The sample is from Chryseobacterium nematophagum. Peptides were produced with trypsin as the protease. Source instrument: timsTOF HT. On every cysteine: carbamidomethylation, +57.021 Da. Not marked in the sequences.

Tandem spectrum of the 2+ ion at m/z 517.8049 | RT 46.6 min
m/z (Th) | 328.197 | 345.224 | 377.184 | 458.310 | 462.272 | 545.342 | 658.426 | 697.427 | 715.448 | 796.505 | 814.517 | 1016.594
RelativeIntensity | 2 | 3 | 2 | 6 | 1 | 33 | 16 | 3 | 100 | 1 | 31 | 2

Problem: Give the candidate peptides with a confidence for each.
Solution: GYVGLSLLGR
Probability correct: 0.99

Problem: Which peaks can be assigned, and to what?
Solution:
m/z 715.448: y7
m/z 545.342: y5
m/z 814.517: y8
m/z 658.426: y6
m/z 458.310: y4
m/z 345.224: y3
m/z 377.184: b4
m/z 328.197: y3-NH3
m/z 796.505: y8-H2O

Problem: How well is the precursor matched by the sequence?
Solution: The error is +3.1 ppm, given a calculated m/z of 517.8033.

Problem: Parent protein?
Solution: DUF2147 domain-containing protein (D1631_06540, A0A3M7L9J9), residues 122 to 131.